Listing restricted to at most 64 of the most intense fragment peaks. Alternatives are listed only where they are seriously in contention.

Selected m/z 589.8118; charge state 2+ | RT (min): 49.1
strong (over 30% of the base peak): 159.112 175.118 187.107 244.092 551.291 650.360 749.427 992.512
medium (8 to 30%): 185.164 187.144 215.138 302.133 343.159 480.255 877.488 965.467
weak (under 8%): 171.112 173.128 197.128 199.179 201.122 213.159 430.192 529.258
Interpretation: SVDQVVASAFR, probability 99%
Mods: none | Molecular formula: C51H83N15O17 | Precursor error: -0.1 ppm | Explained intensity: 87% | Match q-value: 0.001 | Stretches of unproven order: S1-V2, S8-F10
Peaks accounted for:
650.360,y6
159.112,a2
551.291,y5
749.427,y7
992.512,y9
187.107,b2
175.118,y1
244.092,DQ internal
480.255,y4
877.488,y8
343.159,VDQ internal
302.133,b3
430.192,b4
529.258,b5
171.112,VA internal

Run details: Sample conditions: organism: Homo sapiens; material: dental calculus (ancient). Cleavage enzyme: trypsin. For these measurements the instrument was Q Exactive HF.